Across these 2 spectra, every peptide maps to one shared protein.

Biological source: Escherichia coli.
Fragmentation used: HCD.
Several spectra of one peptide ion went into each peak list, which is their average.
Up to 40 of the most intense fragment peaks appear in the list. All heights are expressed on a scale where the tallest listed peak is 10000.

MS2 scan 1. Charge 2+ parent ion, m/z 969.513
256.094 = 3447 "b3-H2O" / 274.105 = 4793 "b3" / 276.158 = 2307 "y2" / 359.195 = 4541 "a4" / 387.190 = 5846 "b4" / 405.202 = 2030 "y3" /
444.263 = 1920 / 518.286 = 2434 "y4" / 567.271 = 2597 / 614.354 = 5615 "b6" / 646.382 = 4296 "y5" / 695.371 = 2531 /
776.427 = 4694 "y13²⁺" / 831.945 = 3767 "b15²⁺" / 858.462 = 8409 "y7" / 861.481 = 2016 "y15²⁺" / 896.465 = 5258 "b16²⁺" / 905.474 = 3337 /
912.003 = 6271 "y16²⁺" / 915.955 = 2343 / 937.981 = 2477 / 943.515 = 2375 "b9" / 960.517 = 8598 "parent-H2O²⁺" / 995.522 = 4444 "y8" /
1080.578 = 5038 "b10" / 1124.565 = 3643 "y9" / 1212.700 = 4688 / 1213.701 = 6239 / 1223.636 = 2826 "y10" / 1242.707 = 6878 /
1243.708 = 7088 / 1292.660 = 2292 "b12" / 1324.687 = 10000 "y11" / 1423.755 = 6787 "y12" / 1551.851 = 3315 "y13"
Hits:
1. DTGIKVTVEHPDKLEEK | 99%

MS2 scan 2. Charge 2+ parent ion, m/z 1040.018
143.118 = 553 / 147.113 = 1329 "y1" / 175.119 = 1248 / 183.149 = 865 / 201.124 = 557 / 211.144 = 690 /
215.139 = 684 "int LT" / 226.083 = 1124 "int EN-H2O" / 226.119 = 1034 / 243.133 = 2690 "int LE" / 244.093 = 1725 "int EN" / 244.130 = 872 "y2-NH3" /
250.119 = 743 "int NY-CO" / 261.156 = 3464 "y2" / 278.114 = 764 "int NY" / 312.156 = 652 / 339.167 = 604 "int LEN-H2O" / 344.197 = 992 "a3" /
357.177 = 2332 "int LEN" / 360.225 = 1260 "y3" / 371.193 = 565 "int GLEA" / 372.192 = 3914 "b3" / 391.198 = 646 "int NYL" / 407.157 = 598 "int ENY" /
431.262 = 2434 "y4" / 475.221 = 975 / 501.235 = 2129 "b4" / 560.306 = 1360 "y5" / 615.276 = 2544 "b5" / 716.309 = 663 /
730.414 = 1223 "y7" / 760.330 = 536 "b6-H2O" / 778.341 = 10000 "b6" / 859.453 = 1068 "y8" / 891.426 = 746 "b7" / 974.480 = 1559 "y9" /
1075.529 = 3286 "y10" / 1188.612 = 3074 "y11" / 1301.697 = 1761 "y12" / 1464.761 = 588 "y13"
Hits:
1. E(pyro)FLENYLLTDEGLEAVNK | 99%

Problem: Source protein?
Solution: Maltose/maltodextrin-binding periplasmic protein (malE, P0AEX9).

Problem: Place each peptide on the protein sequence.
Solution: DTGIKVTVEHPDKLEEK (56-72), EFLENYLLTDEGLEAVNK (304-321).

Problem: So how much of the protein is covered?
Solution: Coverage 9% (35/396 residues).